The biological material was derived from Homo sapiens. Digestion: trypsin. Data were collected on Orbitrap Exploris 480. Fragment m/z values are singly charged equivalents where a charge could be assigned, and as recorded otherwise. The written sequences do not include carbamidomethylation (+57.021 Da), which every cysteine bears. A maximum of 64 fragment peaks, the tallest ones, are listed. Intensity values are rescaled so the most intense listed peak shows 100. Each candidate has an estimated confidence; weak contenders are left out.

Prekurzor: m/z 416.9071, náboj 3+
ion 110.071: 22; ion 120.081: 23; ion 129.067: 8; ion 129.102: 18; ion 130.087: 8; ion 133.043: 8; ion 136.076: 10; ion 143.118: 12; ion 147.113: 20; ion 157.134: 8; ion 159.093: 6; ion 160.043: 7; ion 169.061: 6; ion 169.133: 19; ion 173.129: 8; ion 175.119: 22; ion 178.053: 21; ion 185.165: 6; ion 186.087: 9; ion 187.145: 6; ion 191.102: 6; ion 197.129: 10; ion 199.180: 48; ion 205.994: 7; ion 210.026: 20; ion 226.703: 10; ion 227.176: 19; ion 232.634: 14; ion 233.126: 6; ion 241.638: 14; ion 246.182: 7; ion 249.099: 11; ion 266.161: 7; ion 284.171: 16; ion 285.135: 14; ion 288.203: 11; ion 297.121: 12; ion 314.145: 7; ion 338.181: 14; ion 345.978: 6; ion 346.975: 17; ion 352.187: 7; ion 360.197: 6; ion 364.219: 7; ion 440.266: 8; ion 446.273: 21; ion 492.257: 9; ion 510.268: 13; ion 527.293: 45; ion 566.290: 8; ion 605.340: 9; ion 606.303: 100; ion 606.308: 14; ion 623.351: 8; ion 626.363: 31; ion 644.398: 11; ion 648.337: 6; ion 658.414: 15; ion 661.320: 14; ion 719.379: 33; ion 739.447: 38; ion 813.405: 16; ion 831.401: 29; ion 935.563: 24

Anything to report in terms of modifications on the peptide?
None to report.

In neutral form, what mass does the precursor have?
1247.699 Da, calculated as (m/z − 1.00728) × 3.

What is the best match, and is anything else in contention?
1. QGQPVLVSGVHK, very strong

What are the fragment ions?
527.293 -> y5, 739.447 -> y7, 626.363 -> y6, 935.563 -> y9, 110.071 -> Imm-H, 147.113 -> y1, 129.102 -> y1-H2O, 284.171 -> y2, 510.268 -> b5, 297.121 -> b3-NH3, 605.340 -> b6-H2O, 186.087 -> b2, 492.257 -> b5-H2O, 130.087 -> y1-NH3, 623.351 -> b6, 440.266 -> y4, 266.161 -> y2-H2O, 314.145 -> b3, 169.061 -> b2-NH3

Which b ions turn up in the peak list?
b2, b3, b5 and b6.

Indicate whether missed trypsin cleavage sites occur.
There are none.

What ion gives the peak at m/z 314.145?
The ion b3 accounts for m/z 314.145: the first 3 residues (QGQ), charge 1+.